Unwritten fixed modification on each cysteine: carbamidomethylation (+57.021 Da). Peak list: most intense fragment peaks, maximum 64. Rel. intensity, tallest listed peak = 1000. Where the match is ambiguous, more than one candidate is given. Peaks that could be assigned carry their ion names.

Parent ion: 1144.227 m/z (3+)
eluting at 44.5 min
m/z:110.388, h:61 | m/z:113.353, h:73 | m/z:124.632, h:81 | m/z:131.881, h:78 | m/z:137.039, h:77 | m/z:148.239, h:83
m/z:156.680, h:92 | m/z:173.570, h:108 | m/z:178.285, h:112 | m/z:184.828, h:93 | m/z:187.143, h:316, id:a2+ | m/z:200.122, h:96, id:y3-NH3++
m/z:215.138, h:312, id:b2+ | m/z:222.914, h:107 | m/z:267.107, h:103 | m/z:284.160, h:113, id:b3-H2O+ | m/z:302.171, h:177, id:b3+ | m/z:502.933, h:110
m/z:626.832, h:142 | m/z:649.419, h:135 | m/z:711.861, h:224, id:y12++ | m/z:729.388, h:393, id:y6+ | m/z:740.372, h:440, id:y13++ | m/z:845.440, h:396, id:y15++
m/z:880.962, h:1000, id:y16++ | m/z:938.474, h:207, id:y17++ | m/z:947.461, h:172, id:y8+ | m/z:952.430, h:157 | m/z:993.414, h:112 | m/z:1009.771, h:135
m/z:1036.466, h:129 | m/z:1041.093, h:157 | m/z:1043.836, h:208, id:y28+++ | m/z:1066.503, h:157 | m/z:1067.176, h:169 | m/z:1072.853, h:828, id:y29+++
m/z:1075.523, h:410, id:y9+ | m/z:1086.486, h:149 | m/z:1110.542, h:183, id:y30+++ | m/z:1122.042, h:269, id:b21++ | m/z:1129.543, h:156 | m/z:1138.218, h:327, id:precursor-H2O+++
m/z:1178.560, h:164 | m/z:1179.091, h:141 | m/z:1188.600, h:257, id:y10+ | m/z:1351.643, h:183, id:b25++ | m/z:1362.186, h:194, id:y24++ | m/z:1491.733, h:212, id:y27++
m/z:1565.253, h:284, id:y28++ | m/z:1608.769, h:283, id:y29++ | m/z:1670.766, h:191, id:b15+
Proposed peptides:
#1 TLSFGSDLNYATREDAPIGPHLQSMPSEQIR 90%
Modifications: none; Chemical formula: C148H232N42O50S; Calculated mass: 3429.6623 Da; Share of listed intensity explained: 71%; Bonds covered: 14 of 30; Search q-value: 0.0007; Protein: Eukaryotic translation initiation factor 3 subunit A (EIF3A, Q14152); Organism: Homo sapiens; Measured neutral mass: 3429.659 Da; Order not shown by the fragments: G5-D7, L8-E14, P17-I18, P20-H21, S24-M25, P26-R31

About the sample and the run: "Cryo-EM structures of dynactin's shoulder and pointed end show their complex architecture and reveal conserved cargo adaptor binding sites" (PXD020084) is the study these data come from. Material from Homo sapiens was analysed. Digest: trypsin. MS used: Orbitrap Fusion Lumos.